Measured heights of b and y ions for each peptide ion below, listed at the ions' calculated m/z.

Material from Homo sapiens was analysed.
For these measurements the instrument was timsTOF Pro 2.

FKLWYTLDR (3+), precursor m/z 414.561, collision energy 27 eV
(276.171 41) b2
(290.146 63) y2
(369.702 100) b5++
(389.255 43) b3
(403.230 20) y3
(504.278 24) y4
(667.341 41) y5
(853.420 22) y6

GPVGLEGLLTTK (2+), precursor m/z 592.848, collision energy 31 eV
(248.160 14) y2
(349.208 81) y3
(424.255 16) b5
(462.292 17) y4
(632.398 55) y6
(723.404 14) b8
(761.440 91) y7
(874.524 33) y8
(931.546 38) y9
(1030.614 100) y10

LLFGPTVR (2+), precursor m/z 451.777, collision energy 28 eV
(227.175 20) b2
(274.187 13) y2
(375.235 22) y3
(472.288 37) y4
(529.309 92) y5
(676.378 100) y6
(789.462 18) y7

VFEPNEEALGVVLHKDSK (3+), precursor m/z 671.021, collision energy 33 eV
(247.144 66) b2
(307.666 40) y5++
(376.187 84) b3
(477.267 50) y4
(583.848 69) y11++
(614.326 76) y5
(727.410 21) y6
(769.912 98) y14++
(818.439 100) y15++
(826.478 64) y7
(882.960 36) y16++
(925.547 19) y8
(982.568 72) y9
(1095.652 17) y10
(1284.647 19) b12

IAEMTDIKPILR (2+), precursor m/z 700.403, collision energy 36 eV
(314.171 36) b3
(401.287 17) y3
(445.212 19) b4
(498.340 65) y4
(546.259 54) b5
(626.435 100) y5
(661.286 59) b6
(739.519 53) y6
(854.546 62) y7
(955.594 38) y8
(1086.634 23) y9
(1215.677 21) y10
(1286.714 18) y11

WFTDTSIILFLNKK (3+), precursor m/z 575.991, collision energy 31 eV
(389.251 23) y3
(438.289 49) y7++
(502.335 26) y4
(588.871 59) y10++
(649.403 74) y5
(738.309 24) b6
(762.487 100) y6
(875.571 16) y7
(988.655 48) y8
(1075.687 56) y9
(1176.735 14) y10
(1291.762 12) y11

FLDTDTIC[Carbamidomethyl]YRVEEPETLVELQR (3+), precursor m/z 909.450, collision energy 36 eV
(261.160 18) b2
(376.187 44) b3
(416.262 58) y3
(477.234 38) b4
(542.803 97) y9++
(545.304 90) y4
(592.261 51) b5
(607.325 34) y10++
(644.373 14) y5
(693.309 37) b6
(757.353 42) b12++
(757.457 100) y6
(799.431 97) y13++
(821.875 15) b13++
(858.504 14) y7
(880.963 62) y14++
(934.922 34) b15++
(960.978 31) y15++
(966.424 14) b8
(987.547 15) y8
(1041.988 87) b17++
(1068.044 72) y17++
(1084.600 97) y9
(1125.557 59) y18++
(1129.487 76) b9
(1176.081 34) y19++
(1233.594 73) y20++
(1276.615 76) b21++
(1285.588 63) b10
(1290.136 65) y21++
(1342.685 37) y11
(1642.742 31) b13